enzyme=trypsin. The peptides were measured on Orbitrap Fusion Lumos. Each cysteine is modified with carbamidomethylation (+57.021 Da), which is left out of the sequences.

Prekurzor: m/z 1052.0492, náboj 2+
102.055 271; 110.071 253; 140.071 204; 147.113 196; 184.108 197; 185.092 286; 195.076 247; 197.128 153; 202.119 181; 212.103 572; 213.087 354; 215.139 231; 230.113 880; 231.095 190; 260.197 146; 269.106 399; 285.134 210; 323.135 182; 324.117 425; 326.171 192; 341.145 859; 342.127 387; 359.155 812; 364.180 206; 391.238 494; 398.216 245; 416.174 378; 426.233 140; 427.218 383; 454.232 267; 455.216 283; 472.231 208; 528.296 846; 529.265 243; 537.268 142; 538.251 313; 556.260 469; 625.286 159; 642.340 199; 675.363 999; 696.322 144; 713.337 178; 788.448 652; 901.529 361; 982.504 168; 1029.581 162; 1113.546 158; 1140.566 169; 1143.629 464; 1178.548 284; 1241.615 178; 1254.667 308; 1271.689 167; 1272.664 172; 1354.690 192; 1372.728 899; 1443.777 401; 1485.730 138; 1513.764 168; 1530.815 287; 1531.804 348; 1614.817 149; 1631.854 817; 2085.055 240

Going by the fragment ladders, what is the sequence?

The 2+ precursor ion, m/z 1052.0492, has neutral mass 2102.084 Da.

y series read C-terminus first; origin at water plus a proton (19.018):
y1 147.113: +128.095 = K
y2 260.197: +113.084 = L/I
y3 391.238: +131.041 = M
y4 528.296: +137.058 = H
y5 675.363: +147.067 = F
y6 788.448: +113.085 = L/I
y7 901.529: +113.081 = L/I
y8 1029.581: +128.052 = Q
y9 1143.629: +114.048 = N
y10 1271.689: +128.060 = Q
y11 1372.728: +101.039 = T
y12 1443.777: +71.049 = A
y13 1530.815: +87.038 = S
y14 1631.854: +101.039 = T
Step from the last y ion to MH+: 471.24 = a stretch of undetermined residues

b series, reading in from the N-terminus, initial value a proton (1.007):
b2 230.113: +229.106 = a gap consistent with Q + T
b3 359.155: +129.042 = E

From b 359.155, y 1631.854 and the neutral mass: 113.09 = L/I

Sequence with mass gaps: [229.106 Da]ELTSATQNQLLFHMLK. L is written for L/I.

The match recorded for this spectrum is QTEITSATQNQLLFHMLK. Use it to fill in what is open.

229.106 Da is QT, whose residues add up to 229.106.
Peptide mass: 2102.083 Da (calculated).

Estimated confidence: near certain, 99%
Assignments: 147.11: y1, 260.20: y2, 391.24: y3, 528.30: y4, 675.36: y5, 788.45: y6, 901.53: y7, 1029.58: y8, 1143.63: y9, 1271.69: y10, 1372.73: y11, 1443.78: y12, 1530.82: y13, 1631.85: y14, 230.11: b2, 359.16: b3, 1254.67: y10-NH3, 1614.82: y14-NH3, 212.10: b2-H2O, 213.09: b2-NH3, 341.15: b3-H2O, 342.13: b3-NH3, 454.23: b4-H2O, 455.22: b4-NH3, 556.26: b5-NH3, 202.12: a2, 197.13: IT-H2O internal, 215.14: IT internal, 231.10: TE internal, 269.11: HM internal, 285.13: FH internal, 398.22: LFH internal, 416.17: FHM internal, 102.06: imm E, 110.07: imm H